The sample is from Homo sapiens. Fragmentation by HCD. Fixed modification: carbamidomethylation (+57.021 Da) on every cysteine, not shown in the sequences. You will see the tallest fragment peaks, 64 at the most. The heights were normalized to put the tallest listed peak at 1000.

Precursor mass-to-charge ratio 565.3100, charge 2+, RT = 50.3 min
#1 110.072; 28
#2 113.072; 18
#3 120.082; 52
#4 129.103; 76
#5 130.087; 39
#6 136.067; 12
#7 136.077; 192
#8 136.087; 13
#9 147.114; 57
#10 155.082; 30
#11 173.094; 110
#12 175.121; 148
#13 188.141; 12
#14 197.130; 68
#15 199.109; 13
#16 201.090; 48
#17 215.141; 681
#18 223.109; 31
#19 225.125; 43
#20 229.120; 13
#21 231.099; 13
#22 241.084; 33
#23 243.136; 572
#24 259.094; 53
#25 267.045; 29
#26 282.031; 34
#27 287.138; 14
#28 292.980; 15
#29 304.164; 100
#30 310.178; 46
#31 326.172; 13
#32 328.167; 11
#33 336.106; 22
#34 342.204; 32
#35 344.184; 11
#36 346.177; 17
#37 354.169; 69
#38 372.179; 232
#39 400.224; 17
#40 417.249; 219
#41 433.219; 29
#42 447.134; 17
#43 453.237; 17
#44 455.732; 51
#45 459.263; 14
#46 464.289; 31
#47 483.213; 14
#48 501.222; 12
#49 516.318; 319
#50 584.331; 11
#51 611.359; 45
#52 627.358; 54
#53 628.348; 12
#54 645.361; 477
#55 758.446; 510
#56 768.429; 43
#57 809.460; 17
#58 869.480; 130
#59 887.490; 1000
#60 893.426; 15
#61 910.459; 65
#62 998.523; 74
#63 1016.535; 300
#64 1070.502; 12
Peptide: LEELEVLER - 90%
Modifications: none; Chemical formula: C49H84N12O18; Theoretical neutral mass: 1128.6027 Da; Bonds covered: 8 of 8; Protein match: Reticulon-4 (RTN4, Q9NQC3); Residues: 49-57; Stretches of unproven order: none
Identified fragments:
y1: 175.12
a2: 215.14
b2-H2O: 225.13
int. EV: 229.12
int. EE-CO: 231.10
int. EE-H2O: 241.08
b2: 243.14
int. EE: 259.09
y2-NH3: 287.14
y2: 304.16
int. LEV: 342.20
a3: 344.18
b3-H2O: 354.17
b3: 372.18
y3-NH3: 400.22
y3: 417.25
int. EELE: 501.22
y4: 516.32
y5-H2O: 627.36
y5: 645.36
y6: 758.45
y7-H2O: 869.48
y7: 887.49
y8-H2O: 998.52
y8: 1016.54